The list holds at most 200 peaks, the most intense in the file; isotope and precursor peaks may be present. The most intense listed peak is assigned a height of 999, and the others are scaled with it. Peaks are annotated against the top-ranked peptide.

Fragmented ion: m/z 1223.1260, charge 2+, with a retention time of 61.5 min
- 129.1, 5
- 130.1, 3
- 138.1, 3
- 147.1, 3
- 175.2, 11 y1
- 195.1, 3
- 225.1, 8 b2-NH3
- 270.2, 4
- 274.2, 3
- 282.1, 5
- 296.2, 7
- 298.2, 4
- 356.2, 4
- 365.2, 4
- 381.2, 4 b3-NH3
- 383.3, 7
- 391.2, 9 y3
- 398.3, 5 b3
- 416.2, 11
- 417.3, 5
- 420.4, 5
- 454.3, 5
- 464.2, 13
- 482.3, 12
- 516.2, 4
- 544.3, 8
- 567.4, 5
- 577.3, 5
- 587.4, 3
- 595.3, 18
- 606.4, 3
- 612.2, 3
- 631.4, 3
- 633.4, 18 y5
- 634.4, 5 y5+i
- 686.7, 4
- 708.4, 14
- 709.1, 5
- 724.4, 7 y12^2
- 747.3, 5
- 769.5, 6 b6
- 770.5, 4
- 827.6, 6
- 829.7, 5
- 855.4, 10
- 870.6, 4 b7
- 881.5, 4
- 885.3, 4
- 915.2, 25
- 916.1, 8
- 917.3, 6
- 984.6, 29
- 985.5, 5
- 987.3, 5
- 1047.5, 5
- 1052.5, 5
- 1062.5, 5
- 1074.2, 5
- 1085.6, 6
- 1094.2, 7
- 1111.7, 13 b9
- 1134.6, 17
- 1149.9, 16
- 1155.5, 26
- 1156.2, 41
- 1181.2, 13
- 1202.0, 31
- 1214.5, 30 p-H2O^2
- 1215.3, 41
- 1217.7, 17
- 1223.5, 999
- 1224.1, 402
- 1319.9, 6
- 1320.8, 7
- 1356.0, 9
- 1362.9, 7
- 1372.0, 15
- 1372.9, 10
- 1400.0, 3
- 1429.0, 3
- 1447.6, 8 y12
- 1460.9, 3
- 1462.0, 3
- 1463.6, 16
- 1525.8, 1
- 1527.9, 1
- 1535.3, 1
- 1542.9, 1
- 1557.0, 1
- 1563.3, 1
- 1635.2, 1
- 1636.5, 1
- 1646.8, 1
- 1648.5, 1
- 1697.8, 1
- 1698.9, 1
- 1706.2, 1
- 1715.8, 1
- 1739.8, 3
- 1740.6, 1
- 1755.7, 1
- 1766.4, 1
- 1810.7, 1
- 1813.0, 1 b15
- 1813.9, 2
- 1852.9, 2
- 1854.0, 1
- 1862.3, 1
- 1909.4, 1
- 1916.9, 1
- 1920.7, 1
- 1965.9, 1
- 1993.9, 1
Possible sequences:
#1 KIRELETQISELQEDLESER 90%
Modified residues: none
Formula: C102H173N29O40
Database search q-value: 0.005
Taxon: Mus musculus
Stretches of unproven order: K1-R3, E4-E6, S10-D15, L16-E17, S18-E19

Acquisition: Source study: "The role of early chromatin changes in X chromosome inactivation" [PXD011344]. Species of origin: Mus musculus. Sample conditions: strain: TX1072 female embryonic stem cell line or derived clone; material: embryonic stem cell nuclear extract; extract: anti-FLAG immunoprecipitation, on-bead digest. Digest: trypsin. MS/MS on Orbitrap Fusion, fragmentation by HCD. Fragment masses are of low resolution, good to about 0.5 m/z.